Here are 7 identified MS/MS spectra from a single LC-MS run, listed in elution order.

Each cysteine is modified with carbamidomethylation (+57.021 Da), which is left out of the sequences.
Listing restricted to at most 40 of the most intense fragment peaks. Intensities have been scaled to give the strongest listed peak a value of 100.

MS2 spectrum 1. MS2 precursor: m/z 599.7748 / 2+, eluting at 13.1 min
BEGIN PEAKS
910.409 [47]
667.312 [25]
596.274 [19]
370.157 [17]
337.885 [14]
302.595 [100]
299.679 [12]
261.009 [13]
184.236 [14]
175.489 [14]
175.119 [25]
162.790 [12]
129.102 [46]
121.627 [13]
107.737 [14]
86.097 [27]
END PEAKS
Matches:
1. CKGWAYSGGGR (confidence 90%)
Formula: C51H75N17O15S
Matched intensity: 28%
Neutral mass: 1197.535 Da
Interpreted peaks:
y9: 910.409
y7: 667.312
y1: 175.119
y6: 596.274

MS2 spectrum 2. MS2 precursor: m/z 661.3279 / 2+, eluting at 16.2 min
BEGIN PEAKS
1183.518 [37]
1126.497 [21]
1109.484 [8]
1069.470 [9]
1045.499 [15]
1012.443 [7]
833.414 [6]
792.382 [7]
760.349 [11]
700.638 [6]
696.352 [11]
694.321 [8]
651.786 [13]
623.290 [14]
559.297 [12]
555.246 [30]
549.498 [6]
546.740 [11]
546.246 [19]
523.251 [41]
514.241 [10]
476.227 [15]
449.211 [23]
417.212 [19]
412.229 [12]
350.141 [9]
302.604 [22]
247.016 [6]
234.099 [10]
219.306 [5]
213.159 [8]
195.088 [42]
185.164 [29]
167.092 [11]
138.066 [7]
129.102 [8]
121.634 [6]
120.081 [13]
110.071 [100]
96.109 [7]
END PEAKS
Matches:
1. VIPDHHFPGM[+15.9949]R (confidence 99%)
Formula: C59H88N18O15S
Matched intensity: 61%
Neutral mass: 1320.641 Da
Interpreted peaks:
imm H: 110.071
y9-CH4SO^2: 523.251
y9^2: 555.246
a2: 185.164
y7^2: 449.211
y9-H2O^2: 546.246
y7-CH4SO^2: 417.212
y4: 476.227
y5: 623.290
imm F: 120.081
y5-CH4SO: 559.297
y4-CH4SO: 412.229
y6: 760.349
y6-CH4SO: 696.352
y9-NH3^2: 546.740
int PDH: 350.141
y9: 1109.484
b2: 213.159
y8: 1012.443
y7-CH4SO: 833.414
Probably co-isolated: HGGGGGGFGGGGFGSR (2+, m/z 660.80): b2 195.088, y8 694.321, y13 1069.470, y14 1126.497, y15 1183.518

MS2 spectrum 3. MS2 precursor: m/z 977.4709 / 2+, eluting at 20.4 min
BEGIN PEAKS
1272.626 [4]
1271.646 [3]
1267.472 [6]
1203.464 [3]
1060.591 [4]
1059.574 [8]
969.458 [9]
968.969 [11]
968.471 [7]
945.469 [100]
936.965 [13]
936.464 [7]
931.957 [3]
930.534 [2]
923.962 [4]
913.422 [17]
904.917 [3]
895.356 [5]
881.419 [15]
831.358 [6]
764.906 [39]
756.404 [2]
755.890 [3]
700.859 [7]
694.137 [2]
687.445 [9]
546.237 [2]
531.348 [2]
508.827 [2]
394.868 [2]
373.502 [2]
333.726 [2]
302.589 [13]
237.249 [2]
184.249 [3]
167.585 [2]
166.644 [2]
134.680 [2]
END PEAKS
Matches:
1. YM[+15.9949]DTRPDEQDRGITIK (confidence 90%)
Formula: C81H132N24O30S
Matched intensity: 62%
Neutral mass: 1952.927 Da
Interpreted peaks:
parent-CH4SO^2: 945.469
y13^2: 764.906
parent-NH3^2: 968.969
y6: 687.445
y9: 1059.574
parent-H2O^2: 968.471
b10: 1267.472
b7-CH4SO: 831.358
b7: 895.356
y11: 1271.646
y13-H2O^2: 755.890
y13-NH3^2: 756.404
y5: 531.348
y8: 930.534

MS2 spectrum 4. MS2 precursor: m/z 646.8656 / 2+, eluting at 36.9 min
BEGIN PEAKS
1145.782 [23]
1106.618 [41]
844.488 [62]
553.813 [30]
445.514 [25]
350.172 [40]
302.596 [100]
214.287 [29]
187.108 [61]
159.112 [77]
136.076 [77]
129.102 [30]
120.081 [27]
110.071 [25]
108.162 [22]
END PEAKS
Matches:
1. SVYVAKLDEIR (confidence 90%)
Formula: C58H97N15O18
Matched intensity: 58%
Neutral mass: 1291.717 Da
Interpreted peaks:
imm Y: 136.076
a2: 159.112
y7: 844.488
b2: 187.108
y9: 1106.618
b3: 350.172
y9^2: 553.813

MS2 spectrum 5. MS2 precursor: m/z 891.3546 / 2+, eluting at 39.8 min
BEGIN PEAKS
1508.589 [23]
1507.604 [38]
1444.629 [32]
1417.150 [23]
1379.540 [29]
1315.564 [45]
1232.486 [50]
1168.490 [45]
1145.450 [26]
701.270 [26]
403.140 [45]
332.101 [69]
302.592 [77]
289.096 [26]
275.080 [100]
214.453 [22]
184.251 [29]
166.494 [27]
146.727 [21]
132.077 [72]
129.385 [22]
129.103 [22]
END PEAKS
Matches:
1. NCGAFSSEEVEDYM[+15.9949]K (confidence 90%)
Formula: C73H108N18O30S2
Matched intensity: 49%
Neutral mass: 1780.695 Da
Interpreted peaks:
b2: 275.080
b3: 332.101
y10: 1232.486
b4: 403.140
y10-CH4SO: 1168.490
y13: 1507.604
y11: 1379.540
y5: 701.270
y9: 1145.450

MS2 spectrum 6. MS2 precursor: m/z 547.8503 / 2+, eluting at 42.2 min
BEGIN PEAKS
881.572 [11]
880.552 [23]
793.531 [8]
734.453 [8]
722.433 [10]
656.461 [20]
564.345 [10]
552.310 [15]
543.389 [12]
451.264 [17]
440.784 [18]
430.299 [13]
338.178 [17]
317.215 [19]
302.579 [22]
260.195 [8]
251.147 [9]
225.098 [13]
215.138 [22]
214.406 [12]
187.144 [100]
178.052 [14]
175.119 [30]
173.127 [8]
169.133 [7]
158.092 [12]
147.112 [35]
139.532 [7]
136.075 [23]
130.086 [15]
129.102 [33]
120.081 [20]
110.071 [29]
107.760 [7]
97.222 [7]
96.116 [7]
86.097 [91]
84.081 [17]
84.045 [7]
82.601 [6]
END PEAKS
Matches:
1. TISHLIIGLK (confidence 99%)
Formula: C51H91N13O13
Matched intensity: 70%
Neutral mass: 1093.686 Da
Interpreted peaks:
a2: 187.144
imm L/I: 86.097
y1: 147.112
y1-H2O: 129.102
imm H: 110.071
y8: 880.552
b2: 215.138
y6: 656.461
y3: 317.215
y8^2: 440.784
imm K-NH3: 84.081
int ISH: 338.178
int ISHL: 451.264
b5: 552.310
y1-NH3: 130.086
y4: 430.299
int SH: 225.098
y5: 543.389
int HL: 251.147
y7: 793.531
y2: 260.195

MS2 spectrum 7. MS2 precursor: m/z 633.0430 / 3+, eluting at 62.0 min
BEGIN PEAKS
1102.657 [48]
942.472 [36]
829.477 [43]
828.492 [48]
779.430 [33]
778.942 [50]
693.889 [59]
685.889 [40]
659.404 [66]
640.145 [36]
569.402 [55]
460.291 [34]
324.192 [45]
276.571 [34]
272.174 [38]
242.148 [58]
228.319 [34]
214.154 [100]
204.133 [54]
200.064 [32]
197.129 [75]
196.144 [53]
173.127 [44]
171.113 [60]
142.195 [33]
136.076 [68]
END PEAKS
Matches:
1. QIVAVNGLSDKITLLQGK (confidence 90%)
Formula: C84H149N23O26
Matched intensity: 46%
Neutral mass: 1896.107 Da
Interpreted peaks:
a2: 214.154
y6: 659.404
int VA: 171.113
y13^2: 693.889
b2: 242.148
y2: 204.133
y15^2: 778.942
y16^2: 828.492
y10: 1102.657
b3-NH3: 324.192

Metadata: Sample from Aspergillus brasiliensis CBS 101740. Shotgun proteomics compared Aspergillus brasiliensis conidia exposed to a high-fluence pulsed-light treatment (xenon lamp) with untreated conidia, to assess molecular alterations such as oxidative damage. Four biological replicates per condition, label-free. The sample: strain: CBS 101740; material: conidia; treatment: untreated control; dose: 0 J/cm2. The enzyme used for digestion was trypsin. The measurements were made on Q Exactive HF.